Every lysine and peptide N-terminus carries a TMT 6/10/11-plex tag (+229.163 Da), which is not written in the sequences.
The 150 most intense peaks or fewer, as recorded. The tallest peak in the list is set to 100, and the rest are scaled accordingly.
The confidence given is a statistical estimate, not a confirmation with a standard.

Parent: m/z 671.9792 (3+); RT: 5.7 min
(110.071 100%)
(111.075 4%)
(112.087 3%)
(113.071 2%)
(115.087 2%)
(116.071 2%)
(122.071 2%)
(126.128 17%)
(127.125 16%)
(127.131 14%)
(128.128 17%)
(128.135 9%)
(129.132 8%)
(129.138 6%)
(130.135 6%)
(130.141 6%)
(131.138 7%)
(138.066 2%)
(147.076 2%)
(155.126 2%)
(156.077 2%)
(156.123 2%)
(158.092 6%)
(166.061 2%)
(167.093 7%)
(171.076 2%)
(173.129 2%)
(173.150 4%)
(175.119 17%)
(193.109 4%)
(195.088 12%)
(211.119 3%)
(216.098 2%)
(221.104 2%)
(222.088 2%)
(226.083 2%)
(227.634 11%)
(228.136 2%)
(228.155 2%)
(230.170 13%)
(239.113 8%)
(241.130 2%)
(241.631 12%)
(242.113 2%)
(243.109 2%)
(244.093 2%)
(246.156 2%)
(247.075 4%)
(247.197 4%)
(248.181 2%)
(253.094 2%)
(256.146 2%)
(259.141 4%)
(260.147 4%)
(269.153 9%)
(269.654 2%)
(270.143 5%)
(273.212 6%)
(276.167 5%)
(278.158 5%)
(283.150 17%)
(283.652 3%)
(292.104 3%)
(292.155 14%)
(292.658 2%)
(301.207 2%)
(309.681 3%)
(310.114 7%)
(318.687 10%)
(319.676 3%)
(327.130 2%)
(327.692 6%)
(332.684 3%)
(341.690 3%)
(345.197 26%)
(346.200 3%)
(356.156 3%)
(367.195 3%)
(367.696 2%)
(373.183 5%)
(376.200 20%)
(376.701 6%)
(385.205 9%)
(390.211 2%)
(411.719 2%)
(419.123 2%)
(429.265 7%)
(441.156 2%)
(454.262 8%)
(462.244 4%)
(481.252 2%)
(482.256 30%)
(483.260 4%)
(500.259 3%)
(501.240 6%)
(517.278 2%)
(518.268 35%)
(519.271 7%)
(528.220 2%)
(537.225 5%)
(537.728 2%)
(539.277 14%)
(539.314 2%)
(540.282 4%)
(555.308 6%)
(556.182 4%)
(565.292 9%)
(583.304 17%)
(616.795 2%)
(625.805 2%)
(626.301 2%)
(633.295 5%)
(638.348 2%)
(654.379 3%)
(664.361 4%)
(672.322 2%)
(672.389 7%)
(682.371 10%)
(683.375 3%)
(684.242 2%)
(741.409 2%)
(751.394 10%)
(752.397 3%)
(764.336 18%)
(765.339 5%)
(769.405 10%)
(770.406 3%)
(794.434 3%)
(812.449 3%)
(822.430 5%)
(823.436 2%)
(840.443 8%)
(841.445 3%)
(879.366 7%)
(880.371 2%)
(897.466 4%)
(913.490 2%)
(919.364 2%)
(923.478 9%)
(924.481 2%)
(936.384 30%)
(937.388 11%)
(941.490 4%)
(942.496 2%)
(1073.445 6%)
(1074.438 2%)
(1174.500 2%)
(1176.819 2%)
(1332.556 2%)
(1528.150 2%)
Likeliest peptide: DHTVSATHGDMDQNTR
Confidence in the match: 99%
Formula: C77[13C]4H129N26[15N]O31S
Precursor mass error: -0.8 ppm
Matched intensity: 80%
Bonds covered: 15 of 15
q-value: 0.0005
Stretches of unproven order: none
Fragment assignments:
y1 +R: 175.119
y2 +T: 276.167
y3 +N: 390.211
y4 +Q: 518.268
y5 +D: 633.295
y6 +M: 764.336
y7 +D: 879.366
y8 +G: 936.384
y9 +H: 1073.445
y9 2+: 537.225
y10 +T: 1174.500
y12 +SA: 1332.556
b1 +D: 345.197
b2 +H: 482.256
b2 2+: 241.631
b3 +T: 583.304
b3 2+: 292.155
b4 +V: 682.371
b4 2+: 341.690
b5 +S: 769.405
b5 2+: 385.205
b6 +A: 840.443
b7 +T: 941.490
b10 2+ +HGD: 625.805
y1-NH3: 158.092
y2-NH3: 259.141
y3-NH3: 373.183
y4-H2O: 500.259
y4-NH3: 501.240
y8-NH3: 919.364
y9-H2O 2+: 528.220
b3-H2O: 565.292
b3-H2O 2+: 283.150
b4-H2O: 664.361
b4-H2O 2+: 332.684
b5-H2O: 751.394
b5-H2O 2+: 376.200
b6-H2O: 822.430
b6-H2O 2+: 411.719
b7-H2O: 923.478
b7-H2O 2+: 462.244
b10-H2O 2+: 616.795
a2: 454.262
a3: 555.308
a4: 654.379
a5: 741.409
a6: 812.449
a7: 913.490
internal-HG-CO: 167.093
internal-HG: 195.088
internal-HT-CO: 211.119
internal-NT: 216.098
internal-HT-H2O: 221.104
internal-HT: 239.113
internal-QN: 243.109
internal-DQ: 244.093
internal-DM: 247.075
internal-HGD: 310.114
internal-GDMD: 419.123
internal-HGDM: 441.156
imm(H): 110.071
imm(R-NH3): 112.087
intact tag: 230.170
tag reporter: 126.128
tag reporter: 127.125
tag reporter: 127.131
tag reporter: 128.128
tag reporter: 128.135
tag reporter: 129.132
tag reporter: 129.138
tag reporter: 130.135
tag reporter: 130.141
tag reporter: 131.138
imm(H) isotope: 111.075
b3-H2O 2+ isotope: 283.652
b3 2+ isotope: 292.658
b1 isotope: 346.200
b5-H2O 2+ isotope: 376.701
b2 isotope: 483.260
y4 isotope: 519.271
y9 2+ isotope: 537.728
b10 2+ isotope: 626.301
b4 isotope: 683.375
b5-H2O isotope: 752.397
y6 isotope: 765.339
b5 isotope: 770.406
b6-H2O isotope: 823.436
b6 isotope: 841.445
y7 isotope: 880.371
b7-H2O isotope: 924.481
y8 isotope: 937.388
b7 isotope: 942.496
y9 isotope: 1074.438

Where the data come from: Taxonomy: Lathyrus oleraceus subsp. oleraceus. Recorded for this sample: material: seed protein isolate. The proteins were cleaved with trypsin. Precursors were fragmented using HCD; instrument: Q Exactive.